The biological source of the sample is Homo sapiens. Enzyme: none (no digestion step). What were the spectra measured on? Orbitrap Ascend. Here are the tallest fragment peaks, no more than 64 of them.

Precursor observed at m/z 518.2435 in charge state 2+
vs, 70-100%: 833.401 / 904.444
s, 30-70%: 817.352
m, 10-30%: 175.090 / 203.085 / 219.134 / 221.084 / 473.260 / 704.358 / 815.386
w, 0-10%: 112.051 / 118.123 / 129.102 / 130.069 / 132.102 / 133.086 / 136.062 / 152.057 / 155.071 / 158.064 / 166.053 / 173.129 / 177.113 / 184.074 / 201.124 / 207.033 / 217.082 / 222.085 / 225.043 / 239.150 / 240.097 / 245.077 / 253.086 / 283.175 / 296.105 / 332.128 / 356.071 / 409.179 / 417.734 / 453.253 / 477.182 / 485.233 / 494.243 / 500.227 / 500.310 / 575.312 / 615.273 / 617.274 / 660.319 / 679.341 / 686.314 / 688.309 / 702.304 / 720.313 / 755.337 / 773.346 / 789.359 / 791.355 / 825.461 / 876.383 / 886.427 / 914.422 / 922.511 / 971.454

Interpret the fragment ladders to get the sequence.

The precursor ion (m/z 518.2435, charge 2+) has a neutral mass of 1034.472 Da.

Start at 19.018 (water plus a proton) and follow the y series from the C-terminus:
y1 132.102: +113.084 = L/I
y2 219.134: +87.032 = S
y ion 575.312: +356.178 = a gap that this step does not resolve
y ion 704.358: +129.046 = E
y ion 833.401: +129.043 = E
y ion 904.444: +71.043 = A
Remainder from the last y ion to MH+: 131.04 = M

b ladder as read from the N-terminus, with a proton (1.007) as the base:
b2 203.085: +202.078 = a gap, perhaps A + M, or C + V, or D + S, or T + T
b3 332.128: +129.043 = E
b5 617.274: +285.146 = a gap, perhaps E + R, or V + W
b6 688.309: +71.035 = A
b7 817.352: +129.043 = E
The gap from the last b ion to the whole peptide (MH+, less water) is 200.12, which corresponds to a gap, perhaps L/I + S, or T + V

b 617.274 plus y 575.312 differs from the neutral mass plus two protons by 156.10 = R

The peptide MAEERAESL is the match, with a theoretical mass of 1034.470 Da. Note that the steps do not separate L from I.

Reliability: firm
Explained peaks:
mz,ion
132.102,y1
175.090,a2
201.124,y2-H2O
203.085,b2
217.082,internal ES
219.134,y2
332.128,b3
409.179,b7^2
575.312,y5
617.274,b5
660.319,a6
688.309,b6
704.358,y6
789.359,a7
815.386,y7-H2O
817.352,b7
833.401,y7
886.427,y8-H2O
904.444,y8